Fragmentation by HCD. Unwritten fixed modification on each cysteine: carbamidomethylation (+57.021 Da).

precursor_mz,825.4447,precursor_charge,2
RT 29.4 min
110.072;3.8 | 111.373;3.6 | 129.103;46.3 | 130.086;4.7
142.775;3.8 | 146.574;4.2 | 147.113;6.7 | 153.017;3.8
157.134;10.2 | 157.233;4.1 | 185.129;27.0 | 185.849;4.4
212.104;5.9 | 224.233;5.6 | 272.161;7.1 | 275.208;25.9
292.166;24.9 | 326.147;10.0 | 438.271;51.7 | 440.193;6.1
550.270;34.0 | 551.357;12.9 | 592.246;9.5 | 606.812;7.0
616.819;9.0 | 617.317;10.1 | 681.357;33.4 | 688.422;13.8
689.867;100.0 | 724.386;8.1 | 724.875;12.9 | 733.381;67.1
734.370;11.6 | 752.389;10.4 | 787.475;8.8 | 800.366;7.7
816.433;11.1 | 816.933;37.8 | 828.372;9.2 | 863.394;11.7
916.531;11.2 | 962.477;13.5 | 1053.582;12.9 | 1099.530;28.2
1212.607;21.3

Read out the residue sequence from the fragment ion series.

Neutral precursor mass: 1648.875 Da, from m/z 825.4447 at charge 2+.

For the y series, read from the C-terminus and start from water plus a proton (19.018):
y1 147.113: +128.095 = K
y2 275.208: +128.095 = K
y3 438.271: +163.063 = Y
y4 551.357: +113.086 = L/I
y5 688.422: +137.065 = H
y6 787.475: +99.053 = V
y7 916.531: +129.056 = E
y8 1053.582: +137.051 = H
Difference between MH+ and the last y ion: 596.30 = a gap, not read here

b-ion ladder, read starting at the N-terminus, from a single proton (1.007):
b2 185.129: +184.122 = a gap consistent with A + L/I
b3 272.161: +87.032 = S
b? 734.370: +462.209 = a gap, not read here
b? 863.394: +129.024 = E
b? 962.477: +99.083 = V
b? 1099.530: +137.053 = H
b? 1212.607: +113.077 = L/I
Between the last b ion and the whole peptide (MH+ - H2O): 419.26 = a gap, not read here

b 272.161 plus y 1053.582 differs from the neutral mass plus two protons by 325.15 = a gap, not read here

Sequence with mass gaps: <gap 184.122>S<gap 325.15>HEVHLYKK. Each L may be isoleucine.

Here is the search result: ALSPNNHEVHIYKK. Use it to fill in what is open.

Gap 184.122 -> AL (184.121)
Gap 325.15 -> PNN (325.139)
The whole peptide comes to 1648.869 Da, against 1648.875 measured.

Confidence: 0.99
Assignments: immonium H (110.072), y1-H2O (129.103), y1-NH3 (130.086), y1 (147.113), a2 (157.134), b2 (185.129), PN internal (212.104), b3 (272.161), y2 (275.208), YK internal (292.166), PNN internal (326.147), y3 (438.271), b10++ (550.270), y4 (551.357), PNNHE internal (592.246), b11++ (606.812), y11-NH3++ (681.357), y5 (688.422), y11++ (689.867), y12-H2O++ (724.386), y12-NH3++ (724.875), y12++ (733.381), b7 (734.370), b13++ (752.389), y6 (787.475), precursor-H2O++ (816.433), precursor-NH3++ (816.933), b8 (863.394), y7 (916.531), b9 (962.477), y8 (1053.582), b10 (1099.530), b11 (1212.607)